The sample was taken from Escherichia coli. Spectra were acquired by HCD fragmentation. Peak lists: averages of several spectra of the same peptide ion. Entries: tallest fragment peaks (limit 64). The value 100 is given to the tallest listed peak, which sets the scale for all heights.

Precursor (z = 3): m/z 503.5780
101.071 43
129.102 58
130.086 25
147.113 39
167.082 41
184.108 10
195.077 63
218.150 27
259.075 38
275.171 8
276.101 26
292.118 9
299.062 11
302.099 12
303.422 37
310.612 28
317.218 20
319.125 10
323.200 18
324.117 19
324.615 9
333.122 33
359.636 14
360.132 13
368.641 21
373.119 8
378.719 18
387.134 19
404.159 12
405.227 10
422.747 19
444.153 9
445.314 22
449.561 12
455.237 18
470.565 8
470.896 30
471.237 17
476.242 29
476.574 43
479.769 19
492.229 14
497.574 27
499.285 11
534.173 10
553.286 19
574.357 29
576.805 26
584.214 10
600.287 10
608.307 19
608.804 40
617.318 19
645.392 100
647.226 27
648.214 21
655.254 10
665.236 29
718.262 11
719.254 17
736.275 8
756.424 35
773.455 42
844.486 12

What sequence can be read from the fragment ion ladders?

Neutral precursor mass: 1507.712 Da, from m/z 503.5780 at charge 3+.

For the y series, read from the C-terminus and start from water plus a proton (19.018):
y1 147.113: +128.095 = K
y2 218.150: +71.037 = A
y3 317.218: +99.068 = V
y4 445.314: +128.096 = K
y5 574.357: +129.043 = E
y6 645.392: +71.035 = A
y7 773.455: +128.063 = Q
y8 844.486: +71.031 = A
Difference between MH+ and the last y ion: 664.23 = an open gap

Starting from a proton (1.007), the b series reads from the N-terminus:
b2 276.101: +275.094 = a mass that would fit M(+15.99) + Q
b3 404.159: +128.058 = Q
b5 665.236: +261.077 = a mass that would fit M(+15.99) + N
b6 736.275: +71.039 = A

From these steps alone: <275.094>Q<261.077>AQAEKVAK.

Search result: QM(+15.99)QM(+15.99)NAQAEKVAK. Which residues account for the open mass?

- QM(+15.99): calculated 275.094, observed 275.094
- M(+15.99)N: calculated 261.078, observed 261.077
The peptide's calculated mass is 1507.712 Da.

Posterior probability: 0.99
Assigned peaks:
- a1, 101.071
- y1-H2O, 129.102
- y1-NH3, 130.086
- y1, 147.113
- y2, 218.150
- b2-NH3, 259.075
- b2, 276.101
- y3, 317.218
- y6++, 323.200
- M(+15.99)NA internal, 333.122
- y7-NH3++, 378.719
- b3-NH3, 387.134
- b3, 404.159
- y8++, 422.747
- y4, 445.314
- y9++, 479.769
- precursor-H2O+++, 497.574
- b4-NH3, 534.173
- y10++, 553.286
- y5, 574.357
- y11-H2O++, 608.307
- y11-NH3++, 608.804
- y11++, 617.318
- y6, 645.392
- b5-H2O, 647.226
- b5-NH3, 648.214
- b5, 665.236
- b6-H2O, 718.262
- b6-NH3, 719.254
- b6, 736.275
- y7-NH3, 756.424
- y7, 773.455
- y8, 844.486